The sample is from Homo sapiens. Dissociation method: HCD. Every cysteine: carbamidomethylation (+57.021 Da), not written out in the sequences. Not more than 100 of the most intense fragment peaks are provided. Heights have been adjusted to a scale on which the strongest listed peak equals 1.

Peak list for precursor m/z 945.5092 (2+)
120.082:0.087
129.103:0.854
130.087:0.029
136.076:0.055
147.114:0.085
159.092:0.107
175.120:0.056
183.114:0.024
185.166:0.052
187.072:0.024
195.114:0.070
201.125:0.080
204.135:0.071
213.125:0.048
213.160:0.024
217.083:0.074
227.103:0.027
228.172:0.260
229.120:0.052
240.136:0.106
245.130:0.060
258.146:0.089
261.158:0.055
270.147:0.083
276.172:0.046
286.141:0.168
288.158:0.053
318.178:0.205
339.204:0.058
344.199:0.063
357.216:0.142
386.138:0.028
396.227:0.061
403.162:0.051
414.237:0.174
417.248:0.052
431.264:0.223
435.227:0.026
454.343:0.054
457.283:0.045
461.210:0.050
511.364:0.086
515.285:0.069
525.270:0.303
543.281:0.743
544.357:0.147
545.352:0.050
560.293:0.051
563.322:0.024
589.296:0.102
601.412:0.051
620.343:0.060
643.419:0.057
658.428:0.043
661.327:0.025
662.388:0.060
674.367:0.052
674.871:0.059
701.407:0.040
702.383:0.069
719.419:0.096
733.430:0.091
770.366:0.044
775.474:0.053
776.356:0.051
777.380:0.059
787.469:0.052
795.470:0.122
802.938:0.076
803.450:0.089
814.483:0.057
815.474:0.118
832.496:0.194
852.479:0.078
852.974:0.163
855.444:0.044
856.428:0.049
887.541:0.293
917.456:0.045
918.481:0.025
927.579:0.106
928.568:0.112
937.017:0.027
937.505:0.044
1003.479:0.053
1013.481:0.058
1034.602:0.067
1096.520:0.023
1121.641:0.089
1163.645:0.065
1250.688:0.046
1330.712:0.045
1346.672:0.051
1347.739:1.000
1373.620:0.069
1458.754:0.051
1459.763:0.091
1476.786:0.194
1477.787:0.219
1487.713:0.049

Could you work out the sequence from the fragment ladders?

For precursor m/z 945.5092 and charge 2+: neutral mass 1889.004 Da.

y ladder (C-terminus first), start = water + proton (19.018):
y1 147.114: +128.096 = K
y2 261.158: +114.044 = N
y3 318.178: +57.020 = G
y4 431.264: +113.086 = L/I
y6 643.419: +212.155 = a gap, perhaps L/I + V
y8 887.541: +244.122 = a gap, perhaps F + P, or L/I + M
y9 1034.602: +147.061 = F
y10 1121.641: +87.039 = S
y11 1250.688: +129.047 = E
y12 1347.739: +97.051 = P
y13 1476.786: +129.047 = E
Last y -> MH+ (whole peptide): 413.23 = a stretch of undetermined residues

With a proton (1.007) as the starting point, the b ladder from the N-terminus reads:
b? 187.072: +186.065 = a gap, perhaps W, or A + D, or E + G
b? 286.141: +99.069 = V
b? 414.237: +128.096 = K
b? 543.281: +129.044 = E
b? 1003.479: +460.198 = a stretch of undetermined residues
b? 1346.672: +343.193 = a stretch of undetermined residues
b? 1459.763: +113.091 = L/I

Between the cleavages of b 1346.672 and y 643.419, by the precursor mass: 99.07 = V

These singly charged ions give only part of the sequence: (186.065 Da)VKEPESF(244.122 Da)VLLGNK. L = Leu or Ile.

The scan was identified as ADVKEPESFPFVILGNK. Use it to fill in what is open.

AD accounts for the 186.065 gap (calc. 186.064).
PF accounts for the 244.122 gap (calc. 244.121).
Calculated mass 1888.993 Da; observed 1889.004 Da.

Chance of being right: 99%
Fragment assignments:
* 120.082 = Imm-F
* 129.103 = y1-H2O+
* 130.087 = y1-NH3+
* 147.114 = y1+
* 185.166 = int. VI-CO
* 187.072 = b2+
* 213.160 = int. VI
* 217.083 = int. ES
* 227.103 = int. EP
* 228.172 = int. VK
* 245.130 = int. FP
* 258.146 = a3+
* 261.158 = y2+
* 286.141 = b3+
* 318.178 = y3+
* 339.204 = int. VKE-H2O
* 344.199 = int. PFV
* 357.216 = int. VKE
* 396.227 = b4-H2O+
* 414.237 = b4+
* 431.264 = y4+
* 457.283 = int. PFVI
* 515.285 = a5+
* 525.270 = b5-H2O+
* 543.281 = b5+
* 643.419 = y6+
* 674.367 = y12++
* 674.871 = y12++ iso1
* 802.938 = y14++
* 852.479 = y15++
* 887.541 = y8+
* 1003.479 = b9+
* 1034.602 = y9+
* 1121.641 = y10+
* 1250.688 = y11+
* 1330.712 = y12-NH3+
* 1346.672 = b12+
* 1347.739 = y12+
* 1459.763 = b13+
* 1476.786 = y13+
* 1477.787 = y13+ iso1